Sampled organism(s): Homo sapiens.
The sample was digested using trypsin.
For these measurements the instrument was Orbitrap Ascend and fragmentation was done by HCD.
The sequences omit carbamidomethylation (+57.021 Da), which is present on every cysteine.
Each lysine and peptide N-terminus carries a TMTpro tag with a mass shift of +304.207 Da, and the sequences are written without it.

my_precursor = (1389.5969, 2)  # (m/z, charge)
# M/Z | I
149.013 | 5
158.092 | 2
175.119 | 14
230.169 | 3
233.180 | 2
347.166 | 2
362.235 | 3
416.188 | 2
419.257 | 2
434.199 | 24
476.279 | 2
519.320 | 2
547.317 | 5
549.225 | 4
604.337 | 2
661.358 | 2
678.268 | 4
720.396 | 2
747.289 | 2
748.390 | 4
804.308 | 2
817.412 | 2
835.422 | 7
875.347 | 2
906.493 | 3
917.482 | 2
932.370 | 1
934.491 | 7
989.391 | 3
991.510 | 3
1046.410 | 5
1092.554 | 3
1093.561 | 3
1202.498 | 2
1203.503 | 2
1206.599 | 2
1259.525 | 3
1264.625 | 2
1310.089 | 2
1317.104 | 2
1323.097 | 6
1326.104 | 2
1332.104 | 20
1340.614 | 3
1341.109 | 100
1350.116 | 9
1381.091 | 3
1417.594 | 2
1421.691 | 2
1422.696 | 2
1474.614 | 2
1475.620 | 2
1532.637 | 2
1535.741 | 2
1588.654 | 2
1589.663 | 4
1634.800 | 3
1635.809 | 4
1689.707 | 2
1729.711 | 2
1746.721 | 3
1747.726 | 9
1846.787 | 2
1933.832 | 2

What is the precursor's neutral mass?
Neutral mass: 2777.179 Da; formula: (m/z − 1.00728) × 2.

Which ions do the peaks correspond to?
158.092	y1-NH3
175.119	y1
347.166	y3
362.235	b1
416.188	y4-H2O
419.257	b2
434.199	y4
476.279	b3
519.320	a4
547.317	b4
549.225	y5
604.337	b5
661.358	b6
678.268	y6
720.396	a7
747.289	y7-H3PO4
748.390	b7
804.308	y8-H3PO4
817.412	b8-H2O
835.422	b8
875.347	y9-H3PO4
906.493	a9
932.370	y10-H3PO4
934.491	b9
989.391	y11-H3PO4
991.510	b10
1046.410	y12-H3PO4
1092.554	b11
1093.561	b11 isotope
1202.498	y14-H3PO4
1203.503	y14-H3PO4 isotope
1206.599	b13
1259.525	y15-H3PO4
1340.614	precursor-H3PO4^2
1381.091	precursor-NH3^2
1417.594	y17-H3PO4
1421.691	b16
1422.696	b16 isotope
1474.614	y18-H3PO4
1475.620	y18-H3PO4 isotope
1535.741	b18
1588.654	y20-H3PO4
1589.663	y20-H3PO4 isotope
1634.800	b19
1635.809	b19 isotope
1689.707	y21-H3PO4
1746.721	y22-H3PO4

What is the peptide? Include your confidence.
{"GGGAGGSSVGTGGGGTGGVGGGAGS(ph)EDSGDR": "99%"}

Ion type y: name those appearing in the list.
y1, y3, y4, y5 and y6.

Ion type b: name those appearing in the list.
b1, b2, b3, b4, b5, b6, b7, b8, b9, b10, b11, b13, b16, b18 and b19.

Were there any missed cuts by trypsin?
No missed sites.